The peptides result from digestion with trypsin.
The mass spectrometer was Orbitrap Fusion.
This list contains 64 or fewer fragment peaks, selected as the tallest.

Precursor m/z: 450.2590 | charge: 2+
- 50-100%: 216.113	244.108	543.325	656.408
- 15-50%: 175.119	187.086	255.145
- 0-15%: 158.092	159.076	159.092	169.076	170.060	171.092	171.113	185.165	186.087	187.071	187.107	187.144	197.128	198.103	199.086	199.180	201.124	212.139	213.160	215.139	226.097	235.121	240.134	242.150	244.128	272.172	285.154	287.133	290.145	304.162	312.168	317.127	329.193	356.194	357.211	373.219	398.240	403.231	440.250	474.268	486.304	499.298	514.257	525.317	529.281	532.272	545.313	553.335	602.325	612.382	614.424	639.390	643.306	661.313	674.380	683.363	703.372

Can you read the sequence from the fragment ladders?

Precursor record: m/z 450.2590 | charge 2+ | neutral mass 898.503 Da.

From a start of water plus a proton (19.018), the y ions read from the C-terminal end:
y1 175.119: +156.101 = R
y2 272.172: +97.053 = P
y3 373.219: +101.047 = T
y4 486.304: +113.085 = L/I
y5 543.325: +57.021 = G
y6 656.408: +113.083 = L/I
Step from the last y ion to MH+: 243.10 = a gap that fits D + K, or D + Q, or E + N, or G + W (order open)

That gives <243.10>LGLTPR; these steps do not settle the rest. L stands for leucine or isoleucine, which have the same mass.

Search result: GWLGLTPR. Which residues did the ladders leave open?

The gap of 243.10 is GW, calculated 243.101.
The peptide's calculated mass is 898.502 Da.

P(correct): 99%
Annotation: 543.325 [y5] | 244.108 [b2] | 656.408 [y6] | 216.113 [a2] | 175.119 [y1] | 255.145 [y2-NH3] | 272.172 [y2] | 159.092 [imm W] | 373.219 [y3] | 486.304 [y4] | 171.113 [int. LG] | 158.092 [y1-NH3] | 356.194 [y3-NH3] | 329.193 [a3] | 215.139 [int. LT] | 525.317 [y5-H2O] | 187.144 [int. LT-CO] | 197.128 [int. LT-H2O] | 226.097 [b2-H2O]
Another precursor seems to contribute: LVANMLTGAGIER/3 at m/z 448.92, with 213.160 [b2] | 304.162 [y2] | 398.240 [b4] | 474.268 [y4] | 529.281 [b5] | 602.325 [y6] | 703.372 [y7]